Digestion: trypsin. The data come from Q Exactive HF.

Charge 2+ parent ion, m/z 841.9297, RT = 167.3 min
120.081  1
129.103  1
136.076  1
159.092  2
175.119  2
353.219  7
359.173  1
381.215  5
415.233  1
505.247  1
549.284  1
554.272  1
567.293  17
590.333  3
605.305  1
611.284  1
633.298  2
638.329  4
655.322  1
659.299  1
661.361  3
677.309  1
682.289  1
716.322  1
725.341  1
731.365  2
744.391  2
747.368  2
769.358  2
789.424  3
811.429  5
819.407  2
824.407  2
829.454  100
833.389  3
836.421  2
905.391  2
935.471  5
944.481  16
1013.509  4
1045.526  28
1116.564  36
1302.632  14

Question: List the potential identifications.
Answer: (-17.03)-QLGVWATDPAAGSGTIR (prob. 0.99)

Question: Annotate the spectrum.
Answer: immonium W = 159.092; y1 = 175.119; a4 = 353.219; int(WAT) = 359.173; b4 = 381.215; y9^2 = 415.233; b5-H2O = 549.284; b5 = 567.293; y6 = 590.333; b6 = 638.329; y7 = 661.361; y9 = 829.454; y10 = 944.481; y11 = 1045.526; y12 = 1116.564; y13 = 1302.632

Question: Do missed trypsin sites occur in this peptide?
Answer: Zero.

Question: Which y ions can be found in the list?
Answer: y1, y6, y7, y9, y10, y11, y12 and y13.